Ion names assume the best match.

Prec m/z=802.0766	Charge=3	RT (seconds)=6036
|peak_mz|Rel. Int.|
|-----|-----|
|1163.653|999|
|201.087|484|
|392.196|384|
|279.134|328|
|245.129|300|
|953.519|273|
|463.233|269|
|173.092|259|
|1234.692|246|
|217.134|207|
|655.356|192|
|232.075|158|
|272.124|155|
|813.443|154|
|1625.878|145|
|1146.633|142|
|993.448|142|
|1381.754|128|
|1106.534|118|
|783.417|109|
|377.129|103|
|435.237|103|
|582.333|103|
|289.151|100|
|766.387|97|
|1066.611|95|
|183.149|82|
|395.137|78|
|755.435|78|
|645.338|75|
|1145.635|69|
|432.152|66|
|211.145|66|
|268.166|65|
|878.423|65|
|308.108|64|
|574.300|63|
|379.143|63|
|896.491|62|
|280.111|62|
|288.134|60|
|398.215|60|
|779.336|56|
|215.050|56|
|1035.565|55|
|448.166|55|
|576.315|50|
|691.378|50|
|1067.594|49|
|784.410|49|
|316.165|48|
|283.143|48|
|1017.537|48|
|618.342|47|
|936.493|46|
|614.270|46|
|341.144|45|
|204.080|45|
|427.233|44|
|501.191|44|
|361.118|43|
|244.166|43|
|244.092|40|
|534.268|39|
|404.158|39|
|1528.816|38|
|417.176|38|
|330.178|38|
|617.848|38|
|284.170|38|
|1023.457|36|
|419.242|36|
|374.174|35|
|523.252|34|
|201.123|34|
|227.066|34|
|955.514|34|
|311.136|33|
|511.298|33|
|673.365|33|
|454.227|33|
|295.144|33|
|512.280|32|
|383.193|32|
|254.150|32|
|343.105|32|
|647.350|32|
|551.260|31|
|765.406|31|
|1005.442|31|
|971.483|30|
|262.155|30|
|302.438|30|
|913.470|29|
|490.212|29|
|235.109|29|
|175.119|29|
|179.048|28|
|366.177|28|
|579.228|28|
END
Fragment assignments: y11 = 1163.653 | b2 = 201.087 | int. PFF = 392.196 | int. PF = 245.129 | y9 = 953.519 | int. PFFA = 463.233 | a2 = 173.092 | y12 = 1234.692 | int. PF-CO = 217.134 | y6 = 655.356 | int. AC[Carbamidomethyl] = 232.075 | b3 = 272.124 | y15^2 = 813.443 | y15 = 1625.878 | y11-NH3 = 1146.633 | y13 = 1381.754 | y7 = 783.417 | int. C[Carbamidomethyl]FS-H2O = 377.129 | y11^2 = 582.333 | y7-NH3 = 766.387 | y10 = 1066.611 | int. LP-CO = 183.149 | int. C[Carbamidomethyl]FS = 395.137 | y11-H2O = 1145.635 | b4 = 432.152 | int. LP = 211.145 | int. PLG = 268.166 | int. C[Carbamidomethyl]F = 308.108 | int. AC[Carbamidomethyl]F = 379.143 | y8 = 896.491 | int. C[Carbamidomethyl]F-CO = 280.111 | y3 = 398.215 | b7 = 779.336 | y13^2 = 691.378 | int. FAP = 316.165 | y9-NH3 = 936.493 | int. AC[Carbamidomethyl]-CO = 204.080 | int. EAC[Carbamidomethyl] = 361.118 | a4 = 404.158 | y14 = 1528.816 | y12^2 = 617.848 | y2 = 284.170 | b9 = 1023.457 | int. SL = 201.123 | y4 = 511.298 | int. FF = 295.144 | int. EAC[Carbamidomethyl]-H2O = 343.105 | y7-H2O = 765.406 | b9-H2O = 1005.442 | int. FS = 235.109 | b5 = 579.228
Candidates:
#1 AEAC[Carbamidomethyl]FSLPFFAPLGLQGSINHK 99%
Modified residues: carbamidomethylation on C4 | Share of listed intensity explained: 71% | Bond coverage: 17 of 21 | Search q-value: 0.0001 | Precursor neutral mass: 2403.208 Da | Residues the ladder does not order: A1-E2, S6-L7, G17-S18, H21-K22

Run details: Origin (species): Homo sapiens. The sample: material: wound fluid; clinical group: fingertip amputation wound; treatment: silicone finger cap. For digestion, trypsin was used. The instrument used was Q Exactive HF.